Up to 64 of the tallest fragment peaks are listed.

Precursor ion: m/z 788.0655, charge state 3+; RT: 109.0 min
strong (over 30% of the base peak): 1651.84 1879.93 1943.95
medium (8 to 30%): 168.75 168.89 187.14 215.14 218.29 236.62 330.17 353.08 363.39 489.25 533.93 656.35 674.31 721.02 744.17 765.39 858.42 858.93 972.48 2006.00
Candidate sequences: {"GFTIDLWAM(ox)PVQRPYNPNAR": "less likely", "GFTLDLWAM(ox)PVQRPYNPNAR": "less likely"}
Observed mass: 2361.175 Da
Peak labels (best match): {"y11 2+": 656.35, "y13 2+": 765.39, "y14 2+": 858.42, "y16": 1943.95, "y16 2+": 972.48, "y14-CH4SO": 1651.84, "internal TID": 330.17}

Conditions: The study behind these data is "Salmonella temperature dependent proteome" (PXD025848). The sample was prepared from Salmonella enterica subsp. enterica serovar Typhimurium str. 14028S. The study examines how Salmonella Typhimurium adapts its proteome to growth outside the host, combining nutrient-rich (LB) or minimal (PCN) medium with growth temperatures from 8 °C to 37 °C. Whole-cell lysates of wild-type cultures at late-log phase were analysed by label-free quantification, with three biological replicates per condition. Each lower temperature was compared with 37 °C in the same medium. Sample conditions: strain: 14028s (NCTC 12023); genotype: wild type; material: whole cell lysate; treatment: growth temperature 20 °C; medium: LB medium. The peptides result from digestion with trypsin. Run on Q Exactive.